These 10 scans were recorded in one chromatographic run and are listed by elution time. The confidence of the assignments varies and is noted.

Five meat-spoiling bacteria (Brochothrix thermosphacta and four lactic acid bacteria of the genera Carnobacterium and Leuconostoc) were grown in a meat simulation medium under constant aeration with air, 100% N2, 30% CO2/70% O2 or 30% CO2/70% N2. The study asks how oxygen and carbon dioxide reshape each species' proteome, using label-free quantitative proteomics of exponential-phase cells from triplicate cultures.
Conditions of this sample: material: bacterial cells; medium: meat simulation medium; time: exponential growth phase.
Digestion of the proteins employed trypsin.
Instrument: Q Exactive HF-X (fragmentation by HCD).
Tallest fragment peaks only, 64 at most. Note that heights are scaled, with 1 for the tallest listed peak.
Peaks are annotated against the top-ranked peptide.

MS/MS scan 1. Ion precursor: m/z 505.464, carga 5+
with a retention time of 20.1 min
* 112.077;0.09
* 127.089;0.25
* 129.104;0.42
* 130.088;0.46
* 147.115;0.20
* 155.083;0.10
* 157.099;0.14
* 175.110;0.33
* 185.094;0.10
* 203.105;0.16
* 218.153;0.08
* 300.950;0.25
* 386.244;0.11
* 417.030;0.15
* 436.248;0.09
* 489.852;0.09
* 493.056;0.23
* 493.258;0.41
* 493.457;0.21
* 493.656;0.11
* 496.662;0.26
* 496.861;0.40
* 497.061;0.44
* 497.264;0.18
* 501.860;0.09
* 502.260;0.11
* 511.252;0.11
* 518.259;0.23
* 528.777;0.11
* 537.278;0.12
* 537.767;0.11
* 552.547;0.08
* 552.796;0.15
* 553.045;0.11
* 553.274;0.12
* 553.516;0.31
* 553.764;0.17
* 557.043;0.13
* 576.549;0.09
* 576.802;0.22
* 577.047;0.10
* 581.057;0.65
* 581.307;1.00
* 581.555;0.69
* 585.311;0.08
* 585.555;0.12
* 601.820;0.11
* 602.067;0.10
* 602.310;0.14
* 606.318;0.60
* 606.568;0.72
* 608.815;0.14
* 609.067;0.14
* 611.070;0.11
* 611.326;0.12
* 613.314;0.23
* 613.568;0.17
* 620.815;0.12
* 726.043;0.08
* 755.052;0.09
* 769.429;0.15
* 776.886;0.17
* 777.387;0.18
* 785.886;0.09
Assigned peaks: 129.104 = y1-H2O | 130.088 = y1-NH3 | 147.115 = y1 | 175.110 = a2 | 185.094 = b2-H2O | 203.105 = b2 | 218.153 = y2 | 386.244 = y4 | 436.248 = y8++ | 501.860 = parent-H2O^5 | 518.259 = y15+++ | 620.815 = y12++ | 776.886 = y15++ | 777.387 = y15++ M+1
Assignment: TTNTRPATKPSQGQSN[-17.0265]NTNRPAAK
Probability: 0.15
Alternatives: TTNTRPATKPSQGQ[-17.0265]SNNTNRPAAK - 0.10; TTNTRPATKPSQGQSNN[-17.0265]TNRPAAK - 0.05; TTNTRPATKPSQGQSNNTN[-17.0265]RPAAK - 0.05; anything else - 0.65
The fragments leave the site open.

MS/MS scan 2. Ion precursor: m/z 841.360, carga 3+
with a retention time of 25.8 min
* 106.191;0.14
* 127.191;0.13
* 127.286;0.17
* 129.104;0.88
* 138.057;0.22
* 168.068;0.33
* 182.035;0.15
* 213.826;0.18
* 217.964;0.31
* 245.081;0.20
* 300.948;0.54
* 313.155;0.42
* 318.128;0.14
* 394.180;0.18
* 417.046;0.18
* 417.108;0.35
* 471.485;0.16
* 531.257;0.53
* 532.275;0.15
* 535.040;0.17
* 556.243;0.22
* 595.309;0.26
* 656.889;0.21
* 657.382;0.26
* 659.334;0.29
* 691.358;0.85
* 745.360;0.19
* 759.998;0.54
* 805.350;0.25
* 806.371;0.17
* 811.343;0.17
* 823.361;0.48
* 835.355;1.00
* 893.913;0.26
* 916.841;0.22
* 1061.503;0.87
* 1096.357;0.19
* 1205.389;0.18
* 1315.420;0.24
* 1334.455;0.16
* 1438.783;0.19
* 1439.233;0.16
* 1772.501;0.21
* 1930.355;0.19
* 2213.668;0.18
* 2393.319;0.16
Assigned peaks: 129.104 = y1-H2O | 245.081 = b2 | 318.128 = a3 | 394.180 = y3 | 531.257 = y10++ | 595.309 = y11++ | 659.334 = y13++ | 691.358 = y6 | 745.360 = y15++ | 759.998 = y21+++ | 806.371 = y7 | 835.355 = parent-H2O+++ | 893.913 = y17++ | 1061.503 = y10 | 1205.389 = b10 | 1315.420 = b12-H2O
Assignment: EDTC[+57.0215]ETC[+57.0215]HGN[+0.9840]GAKPGTDPVTC[+57.0215]SK
Probability: 0.90
Calculated mass: 2521.0156 Da; From protein: Chaperone protein DnaJ (dnaJ, A0AAW9K179)

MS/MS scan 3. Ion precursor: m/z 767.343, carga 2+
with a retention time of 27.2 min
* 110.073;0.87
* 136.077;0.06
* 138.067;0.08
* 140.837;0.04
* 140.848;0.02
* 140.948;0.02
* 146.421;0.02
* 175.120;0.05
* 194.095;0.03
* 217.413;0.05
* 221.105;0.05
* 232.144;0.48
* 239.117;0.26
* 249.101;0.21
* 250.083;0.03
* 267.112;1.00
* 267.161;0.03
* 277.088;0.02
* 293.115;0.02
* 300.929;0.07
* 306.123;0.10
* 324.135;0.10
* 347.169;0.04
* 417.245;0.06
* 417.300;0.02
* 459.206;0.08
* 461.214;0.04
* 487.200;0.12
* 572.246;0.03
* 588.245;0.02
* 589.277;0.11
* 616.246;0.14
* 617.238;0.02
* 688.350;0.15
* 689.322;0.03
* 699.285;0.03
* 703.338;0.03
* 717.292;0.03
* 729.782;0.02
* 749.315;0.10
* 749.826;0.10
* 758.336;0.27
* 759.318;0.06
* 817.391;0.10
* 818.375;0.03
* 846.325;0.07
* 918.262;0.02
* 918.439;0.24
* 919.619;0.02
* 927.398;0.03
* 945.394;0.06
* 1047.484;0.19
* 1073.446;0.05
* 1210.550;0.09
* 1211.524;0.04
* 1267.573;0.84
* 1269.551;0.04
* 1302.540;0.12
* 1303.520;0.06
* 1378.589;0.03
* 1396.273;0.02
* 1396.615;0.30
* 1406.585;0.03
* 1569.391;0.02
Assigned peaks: 110.073 = immonium H | 136.077 = immonium Y | 175.120 = y1 | 232.144 = y2 | 239.117 = a2 | 249.101 = b2-H2O | 267.112 = b2 | 293.115 = int(YE) | 306.123 = b3-H2O | 324.135 = b3 | 347.169 = y3 | 459.206 = a4 | 461.214 = y4 | 487.200 = b4 | 572.246 = y5-NH3 | 588.245 = a5 | 589.277 = y5 | 616.246 = b5 | 688.350 = y6 | 699.285 = b6-H2O | 717.292 = b6 | 758.336 = parent-H2O++ | 817.391 = y7 | 918.439 = y8 | 927.398 = b8-H2O | 1047.484 = y9 | 1210.550 = y10 | 1267.573 = y11 | 1302.540 = b11 | 1396.615 = y12
Assignment: HEGYETEVQNN[+0.9840]GR
Probability: 0.99
Calculated mass: 1532.6492 Da

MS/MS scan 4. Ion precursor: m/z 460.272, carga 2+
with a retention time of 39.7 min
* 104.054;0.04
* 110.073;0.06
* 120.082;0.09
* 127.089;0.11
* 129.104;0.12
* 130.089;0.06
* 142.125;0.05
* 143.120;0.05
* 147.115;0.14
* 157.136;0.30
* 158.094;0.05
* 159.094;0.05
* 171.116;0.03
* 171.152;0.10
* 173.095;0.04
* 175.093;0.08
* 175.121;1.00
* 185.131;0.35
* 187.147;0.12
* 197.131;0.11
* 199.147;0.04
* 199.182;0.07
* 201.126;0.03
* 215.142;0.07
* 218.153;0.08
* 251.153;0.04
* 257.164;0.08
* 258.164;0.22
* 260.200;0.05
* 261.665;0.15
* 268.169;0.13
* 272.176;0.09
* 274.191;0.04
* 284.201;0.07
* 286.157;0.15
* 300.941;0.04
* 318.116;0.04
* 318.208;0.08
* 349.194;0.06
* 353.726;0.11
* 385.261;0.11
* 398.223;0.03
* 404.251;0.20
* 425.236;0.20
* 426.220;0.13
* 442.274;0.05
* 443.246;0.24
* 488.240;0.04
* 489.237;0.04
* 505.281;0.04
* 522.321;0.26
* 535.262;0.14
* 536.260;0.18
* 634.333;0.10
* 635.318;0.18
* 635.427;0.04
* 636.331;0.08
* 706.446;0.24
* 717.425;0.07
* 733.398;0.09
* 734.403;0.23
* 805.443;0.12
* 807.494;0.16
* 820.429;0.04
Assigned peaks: 104.054 = immonium M | 129.104 = y1-H2O | 130.089 = y1-NH3 | 147.115 = y1 | 157.136 = a2 | 185.131 = b2 | 201.126 = y2-NH3 | 218.153 = y2 | 284.201 = b3 | 349.194 = y3 | 535.262 = y5 | 536.260 = y5 M+1 | 634.333 = y6 | 733.398 = y7 | 734.403 = y7 M+1
Assignment: LAVVGEMAK via the M+2 peak
Probability: 0.99
Calculated mass: 916.5052 Da; From protein: 6-phospho-beta-glucosidase (RAK27_10785, A0AAW9JV47)

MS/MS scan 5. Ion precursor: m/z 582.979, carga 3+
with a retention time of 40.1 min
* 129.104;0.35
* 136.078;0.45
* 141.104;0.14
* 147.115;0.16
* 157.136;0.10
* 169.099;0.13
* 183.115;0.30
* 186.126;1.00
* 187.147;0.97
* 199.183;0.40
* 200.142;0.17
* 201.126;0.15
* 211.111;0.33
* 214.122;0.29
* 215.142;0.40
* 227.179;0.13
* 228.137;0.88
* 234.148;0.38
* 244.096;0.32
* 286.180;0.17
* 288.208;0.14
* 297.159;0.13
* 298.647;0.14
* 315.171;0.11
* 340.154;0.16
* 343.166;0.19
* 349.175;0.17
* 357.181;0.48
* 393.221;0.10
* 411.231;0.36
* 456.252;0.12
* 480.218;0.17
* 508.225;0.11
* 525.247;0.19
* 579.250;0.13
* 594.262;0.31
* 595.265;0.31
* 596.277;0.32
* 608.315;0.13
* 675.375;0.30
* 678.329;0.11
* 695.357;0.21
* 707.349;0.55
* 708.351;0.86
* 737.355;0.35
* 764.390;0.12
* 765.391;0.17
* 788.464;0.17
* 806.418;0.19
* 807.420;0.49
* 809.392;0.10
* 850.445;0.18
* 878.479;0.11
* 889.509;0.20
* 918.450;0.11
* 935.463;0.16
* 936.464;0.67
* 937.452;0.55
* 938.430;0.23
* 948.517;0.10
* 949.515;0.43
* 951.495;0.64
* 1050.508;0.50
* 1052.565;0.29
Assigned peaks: 129.104 = y1-H2O | 136.078 = immonium Y | 147.115 = y1 | 298.647 = b6++ | 508.225 = b5-NH3 | 525.247 = b5 | 579.250 = b6-NH3 | 596.277 = b6 | 675.375 = y6 | 678.329 = b7-NH3 | 695.357 = b7 | 708.351 = b13++ | 788.464 = y7 | 889.509 = y8 | 1052.565 = y9
Assignment: KN[-17.0265]GQNAVYTIDIDGKK
Probability: 0.30
Alternatives: KNGQN[-17.0265]AVYTIDIDGKK - 0.30; KNGQ[-17.0265]NAVYTIDIDGKK - 0.15; anything else - 0.25
The fragments leave the site open.

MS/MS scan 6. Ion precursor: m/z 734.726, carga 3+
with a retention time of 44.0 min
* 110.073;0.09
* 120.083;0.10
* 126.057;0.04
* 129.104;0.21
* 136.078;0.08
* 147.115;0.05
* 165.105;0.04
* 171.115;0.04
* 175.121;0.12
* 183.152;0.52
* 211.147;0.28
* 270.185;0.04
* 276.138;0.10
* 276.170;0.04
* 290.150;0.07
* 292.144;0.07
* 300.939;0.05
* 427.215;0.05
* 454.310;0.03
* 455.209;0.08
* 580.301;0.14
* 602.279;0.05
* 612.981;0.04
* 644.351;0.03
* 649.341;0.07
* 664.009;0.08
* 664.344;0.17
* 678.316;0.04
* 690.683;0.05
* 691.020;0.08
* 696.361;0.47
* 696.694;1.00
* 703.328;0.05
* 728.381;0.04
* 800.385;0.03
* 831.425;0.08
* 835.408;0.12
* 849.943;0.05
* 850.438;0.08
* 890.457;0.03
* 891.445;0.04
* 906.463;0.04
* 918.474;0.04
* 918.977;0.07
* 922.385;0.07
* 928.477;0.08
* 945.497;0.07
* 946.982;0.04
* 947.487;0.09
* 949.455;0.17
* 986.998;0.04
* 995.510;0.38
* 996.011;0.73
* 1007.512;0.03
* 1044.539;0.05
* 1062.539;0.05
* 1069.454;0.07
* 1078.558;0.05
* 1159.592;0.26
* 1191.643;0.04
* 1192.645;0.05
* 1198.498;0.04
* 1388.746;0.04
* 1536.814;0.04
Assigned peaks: 110.073 = immonium H | 120.083 = immonium F | 136.078 = immonium Y | 175.121 = y1 | 183.152 = a2 | 211.147 = b2 | 276.170 = y2 | 292.144 = int(PGH) | 455.209 = int(PGHY) | 580.301 = y10++ | 602.279 = int(PGHYF) | 644.351 = y11++ | 649.341 = y5 | 664.009 = y17+++ | 664.344 = y17+++ M+1 | 696.361 = y18+++ | 696.694 = y18+++ M+1 | 703.328 = int(PGHYFT) | 728.381 = parent-NH3+++ | 835.408 = y7 | 849.943 = y14++ | 850.438 = y14++ M+1 | 906.463 = b16++ | 918.474 = y15++ | 918.977 = y15++ M+1 | 946.982 = y16++ | 947.487 = y16++ M+1 | 949.455 = y8 | 986.998 = y17-NH3++ | 995.510 = y17++ | 996.011 = y17++ M+1 | 1062.539 = y9 | 1159.592 = y10 | 1388.746 = y12
Assignment: LPPGHYFTKPLNGEMEITR via the M+2 peak
Probability: 0.99
Calculated mass: 2199.1147 Da; From protein: asparagine synthase (glutamine-hydrolyzing) (asnB, A0AAW9JPU1)

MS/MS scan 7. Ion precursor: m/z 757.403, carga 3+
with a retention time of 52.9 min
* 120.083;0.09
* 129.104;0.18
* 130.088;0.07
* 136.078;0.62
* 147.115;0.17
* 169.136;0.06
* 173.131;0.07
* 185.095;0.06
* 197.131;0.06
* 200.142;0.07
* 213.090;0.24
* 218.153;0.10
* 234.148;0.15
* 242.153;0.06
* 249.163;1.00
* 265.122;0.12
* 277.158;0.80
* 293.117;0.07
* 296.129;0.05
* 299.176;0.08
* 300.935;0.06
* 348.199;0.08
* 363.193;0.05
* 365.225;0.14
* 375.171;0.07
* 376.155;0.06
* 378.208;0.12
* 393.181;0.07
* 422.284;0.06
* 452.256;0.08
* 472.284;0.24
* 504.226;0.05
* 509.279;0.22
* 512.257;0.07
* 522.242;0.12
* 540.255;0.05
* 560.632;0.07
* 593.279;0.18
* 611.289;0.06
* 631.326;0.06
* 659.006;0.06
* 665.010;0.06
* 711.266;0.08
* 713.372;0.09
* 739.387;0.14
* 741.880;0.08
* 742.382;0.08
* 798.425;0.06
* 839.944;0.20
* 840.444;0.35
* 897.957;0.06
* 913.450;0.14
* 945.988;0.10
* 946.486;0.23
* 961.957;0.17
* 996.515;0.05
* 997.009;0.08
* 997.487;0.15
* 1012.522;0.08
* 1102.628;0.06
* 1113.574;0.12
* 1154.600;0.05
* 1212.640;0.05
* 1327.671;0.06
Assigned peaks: 129.104 = y1-H2O | 130.088 = y1-NH3 | 136.078 = immonium Y | 147.115 = y1 | 169.136 = int(PV-CO) | 185.095 = int(PD-CO) | 197.131 = int(PV) | 213.090 = int(PD) | 234.148 = y2 | 242.153 = int(QL) | 249.163 = a2 | 265.122 = int(YT) | 277.158 = b2 | 363.193 = y3 | 378.208 = b3 | 741.880 = y13++ | 742.382 = y13++ M+1 | 839.944 = y15++ | 840.444 = y15++ M+1 | 945.988 = y17++ | 946.486 = y17++ M+1 | 996.515 = y18++ | 997.009 = y18++ M+1 | 1154.600 = y10
Assignment: IYTPDPVAAWNAHDQLLESK via the M+2 peak
Probability: 0.85
Alternatives: anything else - 0.15
Calculated mass: 2267.1222 Da; From protein: Aminopeptidase (RAK27_08265, A0AAW9JPS3)

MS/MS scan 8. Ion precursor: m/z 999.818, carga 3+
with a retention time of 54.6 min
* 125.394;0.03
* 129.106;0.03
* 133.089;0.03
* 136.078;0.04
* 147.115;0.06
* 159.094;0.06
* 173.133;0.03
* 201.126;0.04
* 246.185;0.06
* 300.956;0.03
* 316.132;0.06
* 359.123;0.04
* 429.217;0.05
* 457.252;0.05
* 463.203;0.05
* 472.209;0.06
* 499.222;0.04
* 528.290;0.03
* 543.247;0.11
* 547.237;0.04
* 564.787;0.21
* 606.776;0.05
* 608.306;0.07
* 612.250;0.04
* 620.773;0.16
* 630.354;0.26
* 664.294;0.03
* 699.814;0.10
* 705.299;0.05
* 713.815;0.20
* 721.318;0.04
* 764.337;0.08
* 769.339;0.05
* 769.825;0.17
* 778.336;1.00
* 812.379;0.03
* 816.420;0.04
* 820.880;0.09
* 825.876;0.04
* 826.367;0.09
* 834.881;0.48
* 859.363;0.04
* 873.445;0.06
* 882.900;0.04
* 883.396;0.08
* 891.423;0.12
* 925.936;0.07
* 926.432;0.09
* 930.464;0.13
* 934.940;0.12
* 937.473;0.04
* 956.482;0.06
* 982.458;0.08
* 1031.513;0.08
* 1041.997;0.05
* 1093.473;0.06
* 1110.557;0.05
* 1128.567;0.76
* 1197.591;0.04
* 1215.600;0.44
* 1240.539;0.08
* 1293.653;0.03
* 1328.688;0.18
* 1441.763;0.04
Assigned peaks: 147.115 = y1 | 159.094 = immonium W | 201.126 = int(LS) | 246.185 = y2 | 316.132 = int(WE) | 429.217 = int(WEI) | 463.203 = int(FWE) | 499.222 = int(PTGGGE) | 547.237 = b11++ | 564.787 = y12++ | 608.306 = y13++ | 620.773 = b12++ | 630.354 = y6 | 705.299 = b13-NH3++ | 713.815 = b13++ | 769.825 = b14-NH3++ | 778.336 = b14++ | 816.420 = y8 | 825.876 = b15-H2O++ | 826.367 = b15-NH3++ | 834.881 = b15++ | 859.363 = b9 | 873.445 = y9 | 882.900 = b16-NH3++ | 883.396 = b16-NH3++ M+1 | 891.423 = b16++ | 925.936 = b17-H2O++ | 926.432 = b17-NH3++ | 930.464 = y10 | 934.940 = b17++ | 1031.513 = y11 | 1093.473 = b11 | 1110.557 = y12-H2O | 1128.567 = y12 | 1197.591 = y13-H2O | 1215.600 = y13 | 1240.539 = b12 | 1328.688 = y14 | 1441.763 = y15
Assignment: NNGGGHANHSFFWEILSPTGGGEPTGEVK via the M+1 peak
Probability: 0.99
Calculated mass: 2995.3849 Da

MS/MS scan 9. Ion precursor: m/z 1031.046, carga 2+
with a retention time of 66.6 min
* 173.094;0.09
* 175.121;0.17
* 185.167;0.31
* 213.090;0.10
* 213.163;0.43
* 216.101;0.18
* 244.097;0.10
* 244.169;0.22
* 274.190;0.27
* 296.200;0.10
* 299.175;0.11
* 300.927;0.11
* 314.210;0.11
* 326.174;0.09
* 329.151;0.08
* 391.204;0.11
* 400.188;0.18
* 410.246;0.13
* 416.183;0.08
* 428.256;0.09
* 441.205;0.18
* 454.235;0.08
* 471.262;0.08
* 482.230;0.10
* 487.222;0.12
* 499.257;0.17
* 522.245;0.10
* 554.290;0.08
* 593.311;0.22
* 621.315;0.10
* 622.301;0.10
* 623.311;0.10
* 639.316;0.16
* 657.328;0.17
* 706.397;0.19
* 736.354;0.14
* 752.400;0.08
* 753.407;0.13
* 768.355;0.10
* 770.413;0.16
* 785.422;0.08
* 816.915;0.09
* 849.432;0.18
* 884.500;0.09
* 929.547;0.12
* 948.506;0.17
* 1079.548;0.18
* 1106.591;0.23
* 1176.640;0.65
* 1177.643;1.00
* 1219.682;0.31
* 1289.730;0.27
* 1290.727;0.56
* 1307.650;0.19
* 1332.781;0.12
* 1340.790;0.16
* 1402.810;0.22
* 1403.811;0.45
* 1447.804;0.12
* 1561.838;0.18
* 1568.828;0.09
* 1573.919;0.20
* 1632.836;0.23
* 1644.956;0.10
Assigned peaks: 185.167 = a2 | 213.163 = b2 | 244.169 = y2 | 296.200 = b3-H2O | 314.210 = b3 | 326.174 = int(PDI) | 391.204 = y3 | 410.246 = b4-H2O | 428.256 = b4 | 441.205 = int(PDID) | 522.245 = y4 | 554.290 = int(PDIDL) | 621.315 = y5 | 623.311 = b6-NH3 | 736.354 = y6 | 816.915 = y14++ | 849.432 = y7 | 884.500 = y8-CH4SO | 948.506 = y8 | 1079.548 = y9 | 1307.650 = y11 | 1568.828 = y14-CH4SO | 1632.836 = y14
Assignment: IVTNPDIDLMVLDVMM[+15.9949]PK via the M+1 peak
Probability: 0.95
Calculated mass: 2059.0404 Da; From protein: Response regulator transcription factor (RAK27_15070, A0AAW9JWJ3)

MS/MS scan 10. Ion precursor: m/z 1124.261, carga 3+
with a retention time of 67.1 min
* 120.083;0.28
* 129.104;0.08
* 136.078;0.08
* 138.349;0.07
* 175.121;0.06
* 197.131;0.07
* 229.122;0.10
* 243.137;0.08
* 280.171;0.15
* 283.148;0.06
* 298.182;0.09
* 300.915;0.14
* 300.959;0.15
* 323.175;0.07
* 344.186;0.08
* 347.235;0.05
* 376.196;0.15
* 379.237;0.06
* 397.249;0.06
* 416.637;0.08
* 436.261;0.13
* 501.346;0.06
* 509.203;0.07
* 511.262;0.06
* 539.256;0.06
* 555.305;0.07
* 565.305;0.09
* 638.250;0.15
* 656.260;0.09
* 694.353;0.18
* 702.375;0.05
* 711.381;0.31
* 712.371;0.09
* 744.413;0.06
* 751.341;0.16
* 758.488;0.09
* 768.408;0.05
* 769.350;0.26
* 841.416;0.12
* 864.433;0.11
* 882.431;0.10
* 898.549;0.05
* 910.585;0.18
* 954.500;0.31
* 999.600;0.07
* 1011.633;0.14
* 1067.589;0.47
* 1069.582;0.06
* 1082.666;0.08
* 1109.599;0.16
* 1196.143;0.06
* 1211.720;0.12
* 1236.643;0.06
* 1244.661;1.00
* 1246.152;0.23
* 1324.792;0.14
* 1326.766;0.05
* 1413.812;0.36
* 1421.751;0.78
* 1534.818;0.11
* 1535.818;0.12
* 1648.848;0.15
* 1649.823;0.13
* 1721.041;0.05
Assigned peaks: 120.083 = immonium F | 136.078 = immonium Y | 175.121 = y1 | 229.122 = b2 | 280.171 = int(TPV-H2O) | 298.182 = int(TPV) | 323.175 = int(PPQ) | 344.186 = int(TEL) | 376.196 = b3 | 436.261 = int(LPPQ) | 511.262 = a4 | 539.256 = b4 | 555.305 = y10++ | 565.305 = int(PPQIE) | 694.353 = int(PPQIEE) | 702.375 = y14-H2O++ | 711.381 = y14++ | 751.341 = b6-H2O | 769.350 = b6 | 864.433 = b7-H2O | 882.431 = b7 | 1109.599 = y10 | 1196.143 = y22++ | 1244.661 = y23++ | 1421.751 = y14 | 1534.818 = y15 | 1535.818 = y15 M+1
Assignment: IDFYTELPPQIEEFIIPGGTPVASQLHMAR via the M+1 peak
Probability: 0.90
Calculated mass: 3368.7115 Da; From protein: Corrinoid adenosyltransferase (RAK27_04025, A0AAW9JQP6)